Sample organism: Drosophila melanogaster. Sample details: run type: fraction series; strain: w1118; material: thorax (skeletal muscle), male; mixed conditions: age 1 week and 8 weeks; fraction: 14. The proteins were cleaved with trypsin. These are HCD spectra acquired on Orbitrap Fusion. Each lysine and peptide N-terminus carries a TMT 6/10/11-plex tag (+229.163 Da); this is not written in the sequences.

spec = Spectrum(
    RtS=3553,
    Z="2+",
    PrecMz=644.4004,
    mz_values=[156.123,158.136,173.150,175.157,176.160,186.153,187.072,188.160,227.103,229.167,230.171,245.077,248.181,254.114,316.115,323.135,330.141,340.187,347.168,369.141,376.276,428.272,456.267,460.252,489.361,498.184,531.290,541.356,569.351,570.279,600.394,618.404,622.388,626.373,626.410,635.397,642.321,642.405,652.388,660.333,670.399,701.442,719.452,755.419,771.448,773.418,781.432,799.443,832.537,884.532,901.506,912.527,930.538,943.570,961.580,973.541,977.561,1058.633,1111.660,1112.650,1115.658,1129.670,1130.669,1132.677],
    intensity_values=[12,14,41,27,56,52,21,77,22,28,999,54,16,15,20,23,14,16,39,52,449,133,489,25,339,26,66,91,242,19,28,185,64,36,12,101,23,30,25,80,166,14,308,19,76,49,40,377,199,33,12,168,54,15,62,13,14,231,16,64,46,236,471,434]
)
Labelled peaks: 230.171 -> tag ion | 376.276 -> y1+ | 428.272 -> a2+ | 456.267 -> b2+ | 489.361 -> y2+ | 541.356 -> a3+ | 569.351 -> b3+ | 600.394 -> y3-H2O+ | 618.404 -> y3+ | 635.397 -> prec-H2O++ | 642.405 -> a4+ | 652.388 -> b4-H2O+ | 670.399 -> b4+ | 701.442 -> y4-H2O+ | 719.452 -> y4+ | 771.448 -> a5+ | 781.432 -> b5-H2O+ | 799.443 -> b5+ | 832.537 -> y5+ | 884.532 -> a6+ | 912.527 -> b6+ | 943.570 -> y6-H2O+ | 961.580 -> y6+
Interpretation: PELTEIK
Probability correct: 99%
Alternative assignments: none close
Modified residues: only the fixed ones | Formula: C53[13C]8H104N10[15N]2O17 | Monoisotopic mass: 1286.7851 Da | Error: +0.9 ppm | Bond coverage: 6 of 6 | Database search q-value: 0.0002 | Protein: Nascent polypeptide-associated complex subunit alpha (Nacalpha, Q94518)